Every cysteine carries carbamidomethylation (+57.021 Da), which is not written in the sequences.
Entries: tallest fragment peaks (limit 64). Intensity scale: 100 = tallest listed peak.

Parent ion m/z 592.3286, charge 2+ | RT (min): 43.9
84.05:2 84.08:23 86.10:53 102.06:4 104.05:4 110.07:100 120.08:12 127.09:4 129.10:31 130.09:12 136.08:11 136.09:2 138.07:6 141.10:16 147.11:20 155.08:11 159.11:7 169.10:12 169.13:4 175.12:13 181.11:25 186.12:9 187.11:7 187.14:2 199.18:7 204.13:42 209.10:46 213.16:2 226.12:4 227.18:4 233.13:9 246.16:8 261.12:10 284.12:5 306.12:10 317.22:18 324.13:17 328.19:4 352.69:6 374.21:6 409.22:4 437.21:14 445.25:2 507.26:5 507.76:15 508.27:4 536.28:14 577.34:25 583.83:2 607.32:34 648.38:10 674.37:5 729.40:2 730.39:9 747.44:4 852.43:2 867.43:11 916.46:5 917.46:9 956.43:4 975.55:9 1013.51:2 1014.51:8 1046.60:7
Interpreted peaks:
147.11  y1
204.13  y2
317.22  y3
577.34  y5
648.38  y6
747.44  y7
975.55  y9
1046.60  y10
209.10  b2
324.13  b3
437.21  b4
536.28  b5
607.32  b6
352.69  b7++
867.43  b8
129.10  y1-H2O
130.09  y1-NH3
186.12  y2-H2O
187.11  y2-NH3
306.12  b3-H2O
181.11  a2
409.22  a4
141.10  int AP-CO
169.10  int AP
213.16  int LV
233.13  int PY-CO
261.12  int PY
328.19  int DLV
374.21  int PYL
445.25  int APYL
84.08  imm. K-NH3
86.10  imm. L/I
110.07  imm. H
136.08  imm. Y
Best match: HADLVAPYLGK (prob. 99%)
Mods: none | Elemental formula: C55H86N14O15 | Theoretical neutral mass: 1182.6397 Da | Bonds covered: 10 of 10 | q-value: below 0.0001 | Source protein: DofA protein (MXAN_2905, Q1D8A7) | Species: Myxococcus xanthus | Observed mass: 1182.643 Da | Residues whose order the peaks leave open: none

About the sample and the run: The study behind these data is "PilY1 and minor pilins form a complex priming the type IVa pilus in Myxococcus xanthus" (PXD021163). The sample was taken from Myxococcus xanthus DK 1622. Experimental condition: strain: DK1622 derivative. Proteolytic enzyme: trypsin. Instrument: Q Exactive.